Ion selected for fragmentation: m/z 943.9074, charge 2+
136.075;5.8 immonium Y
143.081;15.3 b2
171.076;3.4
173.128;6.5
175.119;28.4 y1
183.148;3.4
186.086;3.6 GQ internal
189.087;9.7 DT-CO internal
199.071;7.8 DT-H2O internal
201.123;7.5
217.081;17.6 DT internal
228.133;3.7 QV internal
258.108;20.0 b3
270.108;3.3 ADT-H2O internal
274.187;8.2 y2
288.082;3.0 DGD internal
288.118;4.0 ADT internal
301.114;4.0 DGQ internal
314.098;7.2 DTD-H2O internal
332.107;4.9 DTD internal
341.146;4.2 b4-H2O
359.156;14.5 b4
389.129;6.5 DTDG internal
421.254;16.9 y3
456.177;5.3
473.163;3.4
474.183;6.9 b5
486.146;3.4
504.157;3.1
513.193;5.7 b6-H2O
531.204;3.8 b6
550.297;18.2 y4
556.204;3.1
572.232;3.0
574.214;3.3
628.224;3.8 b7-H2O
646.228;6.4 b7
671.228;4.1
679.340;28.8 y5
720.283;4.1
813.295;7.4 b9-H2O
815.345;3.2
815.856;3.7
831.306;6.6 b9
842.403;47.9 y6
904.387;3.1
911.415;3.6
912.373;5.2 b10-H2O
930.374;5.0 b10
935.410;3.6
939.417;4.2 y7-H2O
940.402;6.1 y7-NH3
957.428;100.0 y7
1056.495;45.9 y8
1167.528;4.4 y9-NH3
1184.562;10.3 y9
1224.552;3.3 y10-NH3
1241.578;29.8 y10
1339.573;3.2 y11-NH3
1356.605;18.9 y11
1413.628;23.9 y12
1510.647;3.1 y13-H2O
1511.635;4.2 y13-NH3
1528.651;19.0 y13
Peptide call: AADTDGDGQVN(+0.98)YEEFVR - secure
Modified residues: deamidation on N11
Mass error: +1.9 ppm
Backbone bonds with an ion: 15 of 16
Protein match: Calmodulin-like protein 3 (CALML3, P27482)
Location: 128-144
Taxon: Homo sapiens
Observed mass: 1885.800 Da
Order taken from the database: none

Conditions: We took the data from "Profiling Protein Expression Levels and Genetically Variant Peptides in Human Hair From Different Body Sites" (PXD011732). The sample was obtained from Homo sapiens. Peptides were produced with trypsin as the protease. Acquisition: HCD on Q Exactive.